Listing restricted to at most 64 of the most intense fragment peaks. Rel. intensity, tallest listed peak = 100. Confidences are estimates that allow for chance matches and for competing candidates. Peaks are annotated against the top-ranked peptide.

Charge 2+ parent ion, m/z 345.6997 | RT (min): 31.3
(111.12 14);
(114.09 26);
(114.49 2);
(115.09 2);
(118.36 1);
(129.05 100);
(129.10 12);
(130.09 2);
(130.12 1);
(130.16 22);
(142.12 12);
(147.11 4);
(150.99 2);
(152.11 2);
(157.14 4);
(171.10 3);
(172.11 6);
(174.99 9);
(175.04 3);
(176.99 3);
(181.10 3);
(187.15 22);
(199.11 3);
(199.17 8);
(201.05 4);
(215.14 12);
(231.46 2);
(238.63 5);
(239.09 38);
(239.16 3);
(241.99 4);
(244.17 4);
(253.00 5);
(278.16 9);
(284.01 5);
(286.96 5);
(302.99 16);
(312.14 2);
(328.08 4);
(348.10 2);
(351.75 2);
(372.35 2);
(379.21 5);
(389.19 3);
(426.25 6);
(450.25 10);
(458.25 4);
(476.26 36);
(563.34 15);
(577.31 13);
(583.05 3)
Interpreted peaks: 147.11 -> y1+, 278.16 -> y2+, 379.21 -> y3+, 476.26 -> y4+, 238.63 -> y4++, 577.31 -> y5+, 215.14 -> b2+, 129.10 -> y1-H2O+, 130.09 -> y1-NH3+, 458.25 -> y4-H2O+, 187.15 -> a2+
Sequences that fit:
1. ITPTMK - 50%
2. LTPTMK - 50%
These differ only by I and L, which have the same mass.
Observed mass: 689.385 Da

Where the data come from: Organism(s): Homo sapiens. Proteins were digested with trypsin. The fragmentation method was HCD.